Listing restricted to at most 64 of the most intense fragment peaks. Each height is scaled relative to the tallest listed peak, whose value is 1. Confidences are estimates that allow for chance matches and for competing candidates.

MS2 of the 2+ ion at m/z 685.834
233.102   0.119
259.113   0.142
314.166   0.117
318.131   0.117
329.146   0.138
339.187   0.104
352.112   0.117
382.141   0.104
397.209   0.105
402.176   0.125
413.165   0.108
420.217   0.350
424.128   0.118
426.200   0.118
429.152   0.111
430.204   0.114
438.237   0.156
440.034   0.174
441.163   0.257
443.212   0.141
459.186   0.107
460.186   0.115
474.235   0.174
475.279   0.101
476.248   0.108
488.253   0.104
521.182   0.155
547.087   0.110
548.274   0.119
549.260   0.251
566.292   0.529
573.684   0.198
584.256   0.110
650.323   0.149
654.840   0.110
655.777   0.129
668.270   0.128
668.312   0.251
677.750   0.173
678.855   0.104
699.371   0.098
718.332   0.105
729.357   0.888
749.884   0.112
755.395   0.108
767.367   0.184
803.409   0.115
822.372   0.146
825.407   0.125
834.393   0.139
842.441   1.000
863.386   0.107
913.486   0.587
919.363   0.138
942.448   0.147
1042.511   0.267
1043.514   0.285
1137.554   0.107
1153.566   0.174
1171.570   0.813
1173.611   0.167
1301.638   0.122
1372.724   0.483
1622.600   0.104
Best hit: AQEEALYQQYK
Estimated probability: 0.99
Modified residues: none; Calculated mass: 1369.6514 Da; Share of listed intensity explained: 47%; Backbone bonds with an ion: 8 of 10; From protein: Latexin (lxn, A0A8C9YF81); Protein positions: 149-159; Order not shown by the fragments: Q9-K11
Marked peaks:
329.15: b3
438.24: y3
441.16: b4-NH3
443.21: internal-EEAL
476.25: internal-ALYQ
549.26: y4-NH3
566.29: y4
650.32: y10++
729.36: y5
825.41: y6-NH3
842.44: y6
913.49: y7
1042.51: y8
1043.51: y8 M+1
1153.57: y9-H2O
1171.57: y9

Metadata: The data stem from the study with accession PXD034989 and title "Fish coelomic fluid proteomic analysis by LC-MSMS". Protein digestion was performed with trypsin. The measurements were made on timsTOF Pro.